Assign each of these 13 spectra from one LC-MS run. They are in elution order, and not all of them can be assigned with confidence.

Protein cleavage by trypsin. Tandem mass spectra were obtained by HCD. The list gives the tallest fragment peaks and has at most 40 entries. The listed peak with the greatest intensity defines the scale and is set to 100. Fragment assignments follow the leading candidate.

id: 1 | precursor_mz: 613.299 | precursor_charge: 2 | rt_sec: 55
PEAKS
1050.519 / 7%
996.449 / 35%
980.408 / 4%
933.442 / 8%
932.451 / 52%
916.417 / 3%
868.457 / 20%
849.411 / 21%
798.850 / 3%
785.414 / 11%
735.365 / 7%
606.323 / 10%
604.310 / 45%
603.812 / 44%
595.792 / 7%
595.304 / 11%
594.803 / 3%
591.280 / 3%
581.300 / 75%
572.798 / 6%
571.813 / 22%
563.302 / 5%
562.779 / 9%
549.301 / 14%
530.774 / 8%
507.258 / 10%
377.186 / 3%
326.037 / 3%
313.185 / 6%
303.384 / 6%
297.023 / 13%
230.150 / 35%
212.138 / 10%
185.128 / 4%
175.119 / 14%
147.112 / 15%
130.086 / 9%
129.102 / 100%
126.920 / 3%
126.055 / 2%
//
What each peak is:
147.112,y1 +K
507.258,y4 +M[+15.9949]NV
606.323,y5 +V
735.365,y6 +E
849.411,y7 +N
996.449,y8 +M[+15.9949]
562.779,y9²⁺ +K
230.150,b2 +TK
377.186,b3 +M[+15.9949]
980.408,b8
129.102,y1-H2O
130.086,y1-NH3
785.414,y7-CH4SO
932.451,y8-CH4SO
530.774,y9-CH4SO²⁺
212.138,b2-H2O
313.185,b3-CH4SO
916.417,b8-CH4SO
581.300,p-CH4SO²⁺
Putative peptide: TKM[+15.9949]NEVM[+15.9949]NVK (confidence 0.99)
Matched intensity: 63%; Precursor neutral mass: 1224.583 Da

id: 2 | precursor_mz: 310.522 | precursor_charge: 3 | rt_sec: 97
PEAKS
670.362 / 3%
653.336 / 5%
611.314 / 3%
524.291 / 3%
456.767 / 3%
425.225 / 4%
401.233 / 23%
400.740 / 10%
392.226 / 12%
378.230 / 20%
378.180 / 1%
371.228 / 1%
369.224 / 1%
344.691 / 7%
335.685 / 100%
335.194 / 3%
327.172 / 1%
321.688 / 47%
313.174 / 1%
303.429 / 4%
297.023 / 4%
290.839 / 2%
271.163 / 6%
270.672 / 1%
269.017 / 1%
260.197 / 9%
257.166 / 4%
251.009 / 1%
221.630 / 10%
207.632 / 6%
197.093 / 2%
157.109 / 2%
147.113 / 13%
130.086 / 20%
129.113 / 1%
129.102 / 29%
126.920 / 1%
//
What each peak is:
147.113,y1 +K
260.197,y2 +L
157.109,b2²⁺ +RR
221.630,b3²⁺ +E
271.163,b4²⁺ +V
670.362,b5 +E
335.685,b5²⁺
392.226,b6²⁺ +L
129.102,y1-H2O
130.086,y1-NH3
371.228,y3-H2O
425.225,b3-NH3
524.291,b4-NH3
653.336,b5-NH3
327.172,b5-NH3²⁺
129.113,a1
Putative peptide: RREVELK (confidence 0.90)
Matched intensity: 60%; Precursor neutral mass: 928.544 Da

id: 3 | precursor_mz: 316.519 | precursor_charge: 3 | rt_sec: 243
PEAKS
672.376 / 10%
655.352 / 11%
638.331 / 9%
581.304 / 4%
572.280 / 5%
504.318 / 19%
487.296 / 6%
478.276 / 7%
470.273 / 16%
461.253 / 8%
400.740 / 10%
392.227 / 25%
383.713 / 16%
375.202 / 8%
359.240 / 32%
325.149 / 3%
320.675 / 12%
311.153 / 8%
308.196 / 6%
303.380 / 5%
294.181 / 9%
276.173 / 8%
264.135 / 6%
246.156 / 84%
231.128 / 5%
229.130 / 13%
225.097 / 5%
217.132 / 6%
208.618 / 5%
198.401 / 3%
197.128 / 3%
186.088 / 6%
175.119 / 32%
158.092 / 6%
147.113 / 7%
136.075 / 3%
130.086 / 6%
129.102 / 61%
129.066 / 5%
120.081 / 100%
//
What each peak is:
175.119,y1 +R
246.156,y2 +A
359.240,y3 +I
487.296,y4 +Q
672.376,y6 +GQ
400.740,y7²⁺ +K
276.173,b2 +FK
461.253,b4 +GQ
231.128,b4²⁺
158.092,y1-NH3
229.130,y2-NH3
470.273,y4-NH3
655.352,y6-NH3
392.227,y7-NH3²⁺
572.280,b5-NH3
186.088,GQ internal
120.081,Imm-F
Putative peptide: FKGQQIAR (confidence 0.95)
Matched intensity: 64%; Precursor neutral mass: 946.535 Da

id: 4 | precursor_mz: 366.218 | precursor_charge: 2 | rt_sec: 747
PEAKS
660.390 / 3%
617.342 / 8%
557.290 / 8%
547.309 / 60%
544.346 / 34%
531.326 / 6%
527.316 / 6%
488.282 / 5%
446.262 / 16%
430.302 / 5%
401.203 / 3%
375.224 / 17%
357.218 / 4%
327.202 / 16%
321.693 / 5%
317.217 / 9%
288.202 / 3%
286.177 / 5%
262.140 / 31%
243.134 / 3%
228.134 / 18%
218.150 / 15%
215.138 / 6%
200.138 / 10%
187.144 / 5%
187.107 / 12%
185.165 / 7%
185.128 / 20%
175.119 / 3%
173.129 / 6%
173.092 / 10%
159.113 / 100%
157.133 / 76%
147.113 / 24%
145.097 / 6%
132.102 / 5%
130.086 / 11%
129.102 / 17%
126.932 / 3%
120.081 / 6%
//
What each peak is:
147.113,y1 +K
262.140,y2 +D
375.224,y3 +I
446.262,y4 +A
547.309,y5 +T
660.390,y6 +L
185.128,b2 +AL
286.177,b3 +T
129.102,y1-H2O
130.086,y1-NH3
321.693,y6-H2O²⁺
157.133,a2
145.097,TA-CO internal
173.092,TA internal
187.144,LT-CO internal
215.138,LT internal
401.203,TAID internal
Putative peptide: ALTAIDK (confidence 0.95)
Matched intensity: 52%; Precursor neutral mass: 730.421 Da

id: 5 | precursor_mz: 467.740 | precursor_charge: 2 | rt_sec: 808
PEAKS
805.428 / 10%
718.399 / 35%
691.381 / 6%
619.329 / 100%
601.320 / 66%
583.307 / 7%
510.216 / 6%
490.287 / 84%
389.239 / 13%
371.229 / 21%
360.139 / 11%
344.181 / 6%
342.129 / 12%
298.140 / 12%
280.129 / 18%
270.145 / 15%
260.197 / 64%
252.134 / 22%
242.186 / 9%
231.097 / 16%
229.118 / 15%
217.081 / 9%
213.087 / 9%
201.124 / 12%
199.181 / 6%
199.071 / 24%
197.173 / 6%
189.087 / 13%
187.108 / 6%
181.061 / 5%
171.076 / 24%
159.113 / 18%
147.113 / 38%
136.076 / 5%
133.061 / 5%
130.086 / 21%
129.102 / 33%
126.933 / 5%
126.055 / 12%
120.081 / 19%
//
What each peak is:
147.113,y1 +K
260.197,y2 +L
389.239,y3 +E
490.287,y4 +T
619.329,y5 +E
718.399,y6 +V
805.428,y7 +S
217.081,b2 +ES
129.102,y1-H2O
130.086,y1-NH3
242.186,y2-H2O
371.229,y3-H2O
601.320,y5-H2O
199.071,b2-H2O
298.140,b3-H2O
189.087,a2
159.113,SV-CO internal
187.108,SV internal
201.124,VE-CO internal
213.087,ET-H2O internal
229.118,VE internal
231.097,ET internal
342.129,ETE-H2O internal
344.181,TEL internal
360.139,ETE internal
Putative peptide: ESVETELK (confidence 0.99)
Matched intensity: 80%; Precursor neutral mass: 933.465 Da

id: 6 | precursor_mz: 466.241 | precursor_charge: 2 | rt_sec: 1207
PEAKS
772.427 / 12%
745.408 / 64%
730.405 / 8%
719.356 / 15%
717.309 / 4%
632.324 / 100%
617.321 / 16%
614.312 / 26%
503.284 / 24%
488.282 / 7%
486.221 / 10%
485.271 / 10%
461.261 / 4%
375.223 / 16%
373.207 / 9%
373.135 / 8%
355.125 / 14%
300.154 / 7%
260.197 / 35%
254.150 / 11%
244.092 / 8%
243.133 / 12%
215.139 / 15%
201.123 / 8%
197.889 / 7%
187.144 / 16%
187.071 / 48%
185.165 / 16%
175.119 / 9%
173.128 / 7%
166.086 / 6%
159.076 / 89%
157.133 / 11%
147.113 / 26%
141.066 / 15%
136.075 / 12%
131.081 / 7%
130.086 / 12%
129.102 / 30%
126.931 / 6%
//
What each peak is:
147.113,y1 +K
260.197,y2 +L
375.223,y3 +D
503.284,y4 +Q
632.324,y5 +E
745.408,y6 +I
373.207,y6²⁺
187.071,b2 +DA
300.154,b3 +I
129.102,y1-H2O
130.086,y1-NH3
485.271,y4-H2O
614.312,y5-H2O
159.076,a2
215.139,IE-CO internal
243.133,IE internal
244.092,QD internal
355.125,EQD-H2O internal
373.135,EQD internal
486.221,IEQD internal
Putative peptide: DAIEQDLK (confidence 0.95)
Matched intensity: 74%; Precursor neutral mass: 930.467 Da

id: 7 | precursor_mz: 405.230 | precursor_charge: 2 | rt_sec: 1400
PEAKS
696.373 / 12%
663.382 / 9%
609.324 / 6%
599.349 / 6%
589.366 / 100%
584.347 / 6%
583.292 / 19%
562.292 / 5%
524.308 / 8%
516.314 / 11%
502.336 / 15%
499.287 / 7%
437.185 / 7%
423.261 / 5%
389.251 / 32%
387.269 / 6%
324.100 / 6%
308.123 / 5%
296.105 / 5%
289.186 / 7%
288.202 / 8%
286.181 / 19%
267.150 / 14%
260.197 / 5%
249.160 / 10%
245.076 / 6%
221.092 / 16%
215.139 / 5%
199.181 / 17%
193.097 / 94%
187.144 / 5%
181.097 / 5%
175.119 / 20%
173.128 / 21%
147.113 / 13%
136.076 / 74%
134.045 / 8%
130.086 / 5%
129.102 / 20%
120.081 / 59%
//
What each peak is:
175.119,y1 +R
288.202,y2 +I
389.251,y3 +T
502.336,y4 +I
589.366,y5 +S
221.092,b2 +GY
308.123,b3 +S
286.181,y5-H2O²⁺
193.097,a2
187.144,IT-CO internal
215.139,IT internal
136.076,Imm-Y
Putative peptide: GYSITIR (confidence 0.80) / something unlisted (confidence 0.20)
Precursor neutral mass: 808.445 Da

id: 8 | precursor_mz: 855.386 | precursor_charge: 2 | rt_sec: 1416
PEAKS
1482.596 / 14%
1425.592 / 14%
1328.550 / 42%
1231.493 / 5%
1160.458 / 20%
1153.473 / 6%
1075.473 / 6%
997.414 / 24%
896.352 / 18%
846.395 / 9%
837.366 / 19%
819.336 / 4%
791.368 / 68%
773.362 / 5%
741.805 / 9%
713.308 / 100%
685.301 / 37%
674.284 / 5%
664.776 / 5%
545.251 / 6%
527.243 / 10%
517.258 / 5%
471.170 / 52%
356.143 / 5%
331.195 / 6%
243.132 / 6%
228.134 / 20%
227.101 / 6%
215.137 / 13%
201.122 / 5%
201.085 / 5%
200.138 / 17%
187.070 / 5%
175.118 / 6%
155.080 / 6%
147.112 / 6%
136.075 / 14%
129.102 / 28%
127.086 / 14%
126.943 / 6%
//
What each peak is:
147.112,y1 +K
896.352,y8
997.414,y9 +T
1160.458,y10 +Y
1231.493,y11 +A
1328.550,y12 +P
664.776,y12²⁺
1425.592,y13 +P
713.308,y13²⁺
1482.596,y14 +G
741.805,y14²⁺
228.134,b2 +NL
129.102,y1-H2O
200.138,a2
127.086,GP-CO internal
155.080,GP internal
136.075,Imm-Y
Putative peptide: NLGPPAYTGSC[+57.0215]C[+57.0215]SPTK (confidence 0.99)
Matched intensity: 55%; Precursor neutral mass: 1708.757 Da

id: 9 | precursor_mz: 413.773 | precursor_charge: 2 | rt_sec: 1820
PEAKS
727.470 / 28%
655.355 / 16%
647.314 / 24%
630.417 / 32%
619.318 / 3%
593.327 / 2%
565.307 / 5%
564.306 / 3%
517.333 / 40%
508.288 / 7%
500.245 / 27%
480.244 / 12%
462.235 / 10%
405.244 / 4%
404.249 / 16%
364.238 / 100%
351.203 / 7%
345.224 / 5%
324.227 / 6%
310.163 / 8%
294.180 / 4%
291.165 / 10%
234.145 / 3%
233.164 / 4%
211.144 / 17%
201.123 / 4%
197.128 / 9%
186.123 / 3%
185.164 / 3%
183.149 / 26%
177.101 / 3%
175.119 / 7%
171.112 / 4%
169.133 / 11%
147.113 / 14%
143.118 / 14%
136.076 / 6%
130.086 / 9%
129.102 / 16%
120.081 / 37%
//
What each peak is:
147.113,y1 +K
234.145,y2 +S
291.165,y3 +G
404.249,y4 +L
517.333,y5 +I
630.417,y6 +I
727.470,y7 +P
364.238,y7²⁺
197.128,b2 +VP
129.102,y1-H2O
130.086,y1-NH3
169.133,a2
143.118,LG-CO internal
171.112,LG internal
183.149,PI-CO internal
211.144,PI internal
324.227,PII internal
Putative peptide: VPIILGSK (confidence 0.99)
Matched intensity: 64%; Precursor neutral mass: 825.531 Da

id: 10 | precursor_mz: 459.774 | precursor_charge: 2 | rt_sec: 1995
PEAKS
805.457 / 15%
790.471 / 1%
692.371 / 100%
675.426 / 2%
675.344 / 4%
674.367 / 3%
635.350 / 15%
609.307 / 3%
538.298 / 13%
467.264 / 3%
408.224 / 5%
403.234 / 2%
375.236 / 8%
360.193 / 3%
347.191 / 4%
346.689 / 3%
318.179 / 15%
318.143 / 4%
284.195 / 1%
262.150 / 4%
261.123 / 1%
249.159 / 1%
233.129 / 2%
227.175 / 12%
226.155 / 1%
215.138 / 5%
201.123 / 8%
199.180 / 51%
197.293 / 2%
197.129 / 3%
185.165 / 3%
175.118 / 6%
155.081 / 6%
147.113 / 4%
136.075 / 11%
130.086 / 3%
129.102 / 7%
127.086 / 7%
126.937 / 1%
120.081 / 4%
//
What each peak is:
175.118,y1 +R
262.150,y2 +S
375.236,y3 +L
538.298,y4 +Y
635.350,y5 +P
318.179,y5²⁺
692.371,y6 +G
346.689,y6²⁺
805.457,y7 +L
403.234,y7²⁺
227.175,b2 +LL
284.195,b3 +G
674.367,y6-H2O
675.344,y6-NH3
199.180,a2
127.086,GP-CO internal
155.081,GP internal
201.123,LS internal
233.129,PY-CO internal
261.123,PY internal
318.143,GPY internal
136.075,Imm-Y
Putative peptide: LLGPYLSR (confidence 0.98)
Matched intensity: 84%; Precursor neutral mass: 917.533 Da

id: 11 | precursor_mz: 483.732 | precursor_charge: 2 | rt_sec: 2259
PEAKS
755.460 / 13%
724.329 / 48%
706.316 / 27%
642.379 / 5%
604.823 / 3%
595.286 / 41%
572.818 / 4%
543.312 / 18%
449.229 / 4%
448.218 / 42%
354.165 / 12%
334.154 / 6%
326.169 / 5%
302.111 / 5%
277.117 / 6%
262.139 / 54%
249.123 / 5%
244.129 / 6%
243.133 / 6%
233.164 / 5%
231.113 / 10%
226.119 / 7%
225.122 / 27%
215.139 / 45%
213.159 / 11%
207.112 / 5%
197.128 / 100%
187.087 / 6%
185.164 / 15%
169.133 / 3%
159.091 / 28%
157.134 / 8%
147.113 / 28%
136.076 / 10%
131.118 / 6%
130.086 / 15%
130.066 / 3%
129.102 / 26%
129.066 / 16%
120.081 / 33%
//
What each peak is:
147.113,y1 +K
262.139,y2 +D
448.218,y3 +W
595.286,y4 +F
724.329,y5 +E
243.133,b2 +EI
129.102,y1-H2O
130.086,y1-NH3
244.129,y2-H2O
706.316,y5-H2O
225.122,b2-H2O
354.165,b3-H2O
215.139,a2
249.123,EF-CO internal
277.117,EF internal
302.111,WD internal
334.154,FW internal
120.081,Imm-F
159.091,Imm-W
Putative peptide: EIEFWDK (confidence 0.95)
Matched intensity: 64%; Precursor neutral mass: 965.449 Da

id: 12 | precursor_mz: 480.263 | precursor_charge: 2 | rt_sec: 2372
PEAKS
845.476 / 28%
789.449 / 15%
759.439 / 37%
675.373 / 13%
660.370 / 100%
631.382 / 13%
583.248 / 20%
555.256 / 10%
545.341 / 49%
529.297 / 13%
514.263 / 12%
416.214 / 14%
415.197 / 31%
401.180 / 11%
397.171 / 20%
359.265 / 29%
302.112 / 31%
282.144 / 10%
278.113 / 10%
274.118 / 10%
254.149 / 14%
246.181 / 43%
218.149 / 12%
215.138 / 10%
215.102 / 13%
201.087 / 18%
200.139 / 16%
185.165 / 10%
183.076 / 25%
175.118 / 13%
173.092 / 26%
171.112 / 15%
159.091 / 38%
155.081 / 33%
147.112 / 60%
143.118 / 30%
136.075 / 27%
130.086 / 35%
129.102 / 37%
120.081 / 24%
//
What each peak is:
147.112,y1 +K
246.181,y2 +V
359.265,y3 +L
545.341,y4 +W
660.370,y5 +D
759.439,y6 +V
201.087,b2 +EA
129.102,y1-H2O
130.086,y1-NH3
183.076,b2-H2O
282.144,b3-H2O
397.171,b4-H2O
583.248,b5-H2O
173.092,a2
143.118,AV-CO internal
171.112,AV internal
215.102,VD internal
274.118,DW-CO internal
302.112,DW internal
401.180,VDW internal
415.197,DWL internal
514.263,VDWL internal
159.091,Imm-W
Putative peptide: EAVDWLVK (confidence 0.98)
Matched intensity: 72%; Precursor neutral mass: 958.511 Da

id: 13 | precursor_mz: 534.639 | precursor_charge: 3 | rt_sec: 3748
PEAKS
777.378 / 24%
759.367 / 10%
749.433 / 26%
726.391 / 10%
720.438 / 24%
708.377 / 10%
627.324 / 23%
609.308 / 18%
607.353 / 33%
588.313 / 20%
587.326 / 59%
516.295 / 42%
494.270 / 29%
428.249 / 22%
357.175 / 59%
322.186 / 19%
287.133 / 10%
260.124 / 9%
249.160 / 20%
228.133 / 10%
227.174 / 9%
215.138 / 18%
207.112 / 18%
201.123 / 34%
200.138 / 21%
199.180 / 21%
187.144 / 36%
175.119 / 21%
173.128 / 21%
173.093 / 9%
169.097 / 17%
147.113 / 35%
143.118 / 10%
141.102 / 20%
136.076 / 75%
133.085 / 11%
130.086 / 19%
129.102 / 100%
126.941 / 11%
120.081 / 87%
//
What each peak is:
175.119,y1 +R
516.295,y5
587.326,y6 +A
120.081,Imm-F
Putative peptide: IKTPFLDSLAANGVR (confidence 0.60) / something unlisted (confidence 0.40)
Precursor neutral mass: 1600.895 Da